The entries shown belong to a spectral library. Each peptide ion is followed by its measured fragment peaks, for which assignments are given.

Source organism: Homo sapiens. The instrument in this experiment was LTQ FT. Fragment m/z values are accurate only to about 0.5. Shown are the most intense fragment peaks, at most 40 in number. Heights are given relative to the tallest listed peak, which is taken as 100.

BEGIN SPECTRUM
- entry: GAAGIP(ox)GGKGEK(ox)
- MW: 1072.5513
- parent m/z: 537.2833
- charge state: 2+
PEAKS
#1 (911.39 | 6) b11
#2 (860.51 | 4)
#3 (859.52 | 4)
#4 (817.51 | 5) y8
#5 (705.49 | 5) y7 isotope
#6 (704.35 | 100) y7
#7 (686.33 | 19) y7-H2O
#8 (593.47 | 4)
#9 (531.42 | 6)
#10 (530.81 | 3)
#11 (529.98 | 16)
#12 (528.97 | 17)
#13 (528.00 | 28) prec-H2O²⁺
#14 (525.38 | 3)
#15 (522.15 | 3) b7-H2O
#16 (520.35 | 7)
#17 (519.36 | 11)
#18 (512.03 | 3)
#19 (509.41 | 3)
#20 (508.59 | 4)
#21 (492.79 | 4)
#22 (490.92 | 3)
#23 (486.12 | 6)
#24 (480.21 | 3)
#25 (473.22 | 6) y10²⁺
#26 (453.87 | 6)
#27 (449.74 | 9)
#28 (438.01 | 6)
#29 (408.43 | 3)
#30 (401.64 | 4)
#31 (400.62 | 11)
#32 (371.29 | 3) b5 isotope
#33 (370.18 | 20) b5
#34 (352.63 | 4) y7²⁺
#35 (345.49 | 3)
#36 (342.35 | 22) a5
#37 (341.73 | 10)
#38 (324.76 | 7)
#39 (257.27 | 5) b4
#40 (174.77 | 3)
END SPECTRUM
Match probability: 0.99

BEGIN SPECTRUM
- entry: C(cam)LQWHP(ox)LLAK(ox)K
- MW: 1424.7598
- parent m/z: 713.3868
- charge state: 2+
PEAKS
#1 (1279.56 | 21) b10
#2 (1179.59 | 20)
#3 (1158.54 | 25)
#4 (1135.57 | 21) b9
#5 (1134.60 | 18)
#6 (1064.37 | 19) b8
#7 (982.50 | 23)
#8 (951.48 | 35) b7
#9 (918.33 | 30)
#10 (890.51 | 20)
#11 (882.62 | 20)
#12 (878.39 | 18)
#13 (838.41 | 100) y7
#14 (807.00 | 24)
#15 (788.39 | 20)
#16 (705.00 | 53)
#17 (701.22 | 56) y6
#18 (700.46 | 29)
#19 (696.27 | 42)
#20 (695.34 | 64)
#21 (691.88 | 40)
#22 (683.10 | 19)
#23 (680.45 | 22)
#24 (678.31 | 60)
#25 (676.39 | 27)
#26 (673.83 | 24)
#27 (669.81 | 27)
#28 (664.50 | 18)
#29 (655.89 | 19)
#30 (651.61 | 28)
#31 (647.33 | 20)
#32 (642.86 | 37)
#33 (601.85 | 27)
#34 (567.14 | 17)
#35 (547.72 | 38)
#36 (535.39 | 19)
#37 (530.02 | 17)
#38 (493.56 | 19)
#39 (475.26 | 20) y4
#40 (401.91 | 19) b3
END SPECTRUM
Match probability: 0.99

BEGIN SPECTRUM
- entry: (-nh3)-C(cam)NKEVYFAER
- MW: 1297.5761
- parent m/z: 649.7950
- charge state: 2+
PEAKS
#1 (914.49 | 22) y7 isotope
#2 (913.41 | 80) y7
#3 (864.20 | 15)
#4 (855.76 | 6)
#5 (807.42 | 6)
#6 (806.60 | 11)
#7 (797.83 | 9)
#8 (785.45 | 33) y6 isotope
#9 (784.42 | 92) y6
#10 (776.92 | 13)
#11 (761.42 | 6)
#12 (742.30 | 9)
#13 (686.46 | 38) y5 isotope
#14 (685.40 | 100) y5
#15 (684.77 | 11)
#16 (643.51 | 21)
#17 (641.84 | 19)
#18 (641.01 | 90) prec-H2O²⁺
#19 (633.38 | 10)
#20 (632.25 | 15)
#21 (631.29 | 30)
#22 (615.51 | 11)
#23 (614.22 | 36) b5
#24 (599.74 | 10)
#25 (597.43 | 12)
#26 (596.39 | 11)
#27 (579.17 | 7)
#28 (523.34 | 7) y4 isotope
#29 (522.39 | 57) y4
#30 (521.51 | 15) y8²⁺
#31 (516.61 | 7)
#32 (515.22 | 37) b4
#33 (512.21 | 6) y8-H2O²⁺
#34 (498.27 | 18) b4-H2O isotope
#35 (497.16 | 42) b4-H2O
#36 (387.26 | 6)
#37 (386.15 | 8) b3
#38 (375.16 | 19) y3
#39 (369.23 | 30) b3-NH3
#40 (226.18 | 10)
END SPECTRUM
Match probability: 0.99